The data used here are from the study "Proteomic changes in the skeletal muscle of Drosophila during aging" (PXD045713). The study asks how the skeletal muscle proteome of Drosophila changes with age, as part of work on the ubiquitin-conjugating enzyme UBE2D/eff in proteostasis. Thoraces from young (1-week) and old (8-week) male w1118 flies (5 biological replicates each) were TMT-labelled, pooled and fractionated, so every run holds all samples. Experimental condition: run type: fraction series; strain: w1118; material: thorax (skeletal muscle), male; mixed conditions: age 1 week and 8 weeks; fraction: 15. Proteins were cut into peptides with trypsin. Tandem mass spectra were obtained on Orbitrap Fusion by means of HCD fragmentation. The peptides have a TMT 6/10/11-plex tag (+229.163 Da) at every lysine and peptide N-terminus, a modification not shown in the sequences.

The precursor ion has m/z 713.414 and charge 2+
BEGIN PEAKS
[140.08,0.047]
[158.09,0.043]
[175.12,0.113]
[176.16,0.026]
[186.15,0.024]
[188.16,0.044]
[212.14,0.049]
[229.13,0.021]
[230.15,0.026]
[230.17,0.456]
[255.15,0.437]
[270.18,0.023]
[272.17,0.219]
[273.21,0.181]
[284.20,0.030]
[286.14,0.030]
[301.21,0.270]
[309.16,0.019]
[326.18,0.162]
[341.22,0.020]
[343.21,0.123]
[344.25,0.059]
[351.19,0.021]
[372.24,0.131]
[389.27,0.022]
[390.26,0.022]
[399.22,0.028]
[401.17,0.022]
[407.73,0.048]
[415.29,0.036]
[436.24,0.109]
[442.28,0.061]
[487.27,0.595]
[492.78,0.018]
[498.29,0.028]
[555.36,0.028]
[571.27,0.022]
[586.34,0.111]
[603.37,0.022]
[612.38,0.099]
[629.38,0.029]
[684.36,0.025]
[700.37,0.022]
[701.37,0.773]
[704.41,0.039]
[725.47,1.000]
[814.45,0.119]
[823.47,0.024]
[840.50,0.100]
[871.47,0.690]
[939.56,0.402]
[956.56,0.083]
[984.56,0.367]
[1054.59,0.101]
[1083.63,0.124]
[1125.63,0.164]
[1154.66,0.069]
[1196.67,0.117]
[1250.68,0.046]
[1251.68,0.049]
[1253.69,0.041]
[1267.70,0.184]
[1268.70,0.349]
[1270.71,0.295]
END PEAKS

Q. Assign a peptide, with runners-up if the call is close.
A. AADVDLGLVAPR, probability 0.99

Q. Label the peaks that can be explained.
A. 175.12 [y1+ +R], 272.17 [y2+ +P], 343.21 [y3+ +A], 442.28 [y4+ +V], 555.36 [y5+ +L], 612.38 [y6+ +G], 725.47 [y7+ +L], 840.50 [y8+ +D], 939.56 [y9+ +V], 1054.59 [y10+ +D], 1125.63 [y11+ +A], 301.21 [b1+ +A], 372.24 [b2+ +A], 487.27 [b3+ +D], 586.34 [b4+ +V], 701.37 [b5+ +D], 814.45 [b6+ +L], 871.47 [b7+ +G], 984.56 [b8+ +L], 1083.63 [b9+ +V], 1154.66 [b10+ +A], 158.09 [y1-NH3+], 255.15 [y2-NH3+], 326.18 [y3-NH3+], 823.47 [y8-NH3+], 273.21 [a1+], 344.25 [a2+], 956.56 [a8+], 704.41 [precursor-H2O++], 270.18 [internal GLV], 284.20 [internal LGL], 286.14 [internal ADV], 341.22 [internal GLVA], 399.22 [internal DLGL], 401.17 [internal ADVD], 230.17 [tag ion]

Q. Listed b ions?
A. b1, b2, b3, b4, b5, b6, b7, b8, b9 and b10.

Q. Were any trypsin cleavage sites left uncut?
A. Missed cleavages: none.

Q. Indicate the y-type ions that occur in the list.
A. y1, y2, y3, y4, y5, y6, y7, y8, y9, y10 and y11.